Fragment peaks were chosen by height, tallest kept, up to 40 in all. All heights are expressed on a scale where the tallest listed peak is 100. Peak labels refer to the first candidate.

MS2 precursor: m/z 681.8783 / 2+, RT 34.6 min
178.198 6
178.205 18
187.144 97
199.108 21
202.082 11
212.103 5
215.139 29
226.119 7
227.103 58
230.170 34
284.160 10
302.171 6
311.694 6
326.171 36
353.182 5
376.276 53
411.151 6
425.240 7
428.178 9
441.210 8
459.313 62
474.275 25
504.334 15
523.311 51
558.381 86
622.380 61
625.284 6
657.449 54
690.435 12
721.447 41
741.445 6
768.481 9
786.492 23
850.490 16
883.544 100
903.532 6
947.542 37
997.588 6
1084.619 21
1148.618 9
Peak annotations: 187.144 (a2) | 199.108 (int(PE-28)) | 202.082 (int(SN)) | 212.103 (int(NP)) | 215.139 (b2) | 227.103 (int(PE)) | 230.170 (cleaved tag) | 284.160 (b3-18) | 302.171 (b3) | 326.171 (int(PEV)) | 376.276 (y1) | 425.240 (int(PEVV)) | 428.178 (int(SNPE)) | 459.313 (y2-64) | 474.275 (y6^2) | 523.311 (y2) | 558.381 (y3-64) | 622.380 (y3) | 625.284 (b6-17) | 657.449 (y4-64) | 721.447 (y4) | 786.492 (y5-64) | 850.490 (y5) | 883.544 (y6-64) | 947.542 (y6) | 997.588 (y7-64) | 1084.619 (y8-64) | 1148.618 (y8)
Peptide: TISNPEVVM[+15.9949]K[+229.1629]
How sure: secure, 99%
Other possibilities: none
Calculated monoisotopic mass: 1361.7427 Da
Backbone bonds with an ion: 8 of 9
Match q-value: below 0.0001
Protein's organism: Mus musculus
Residues whose order the peaks leave open: T1-I2

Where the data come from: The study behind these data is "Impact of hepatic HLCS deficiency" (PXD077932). Sample from Mus musculus. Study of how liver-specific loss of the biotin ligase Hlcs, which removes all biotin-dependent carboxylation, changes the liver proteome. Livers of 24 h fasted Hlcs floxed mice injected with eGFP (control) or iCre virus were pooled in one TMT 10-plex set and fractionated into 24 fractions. Digestion enzyme: trypsin. Fragmentation by HCD; spectra measured on Orbitrap Fusion Lumos.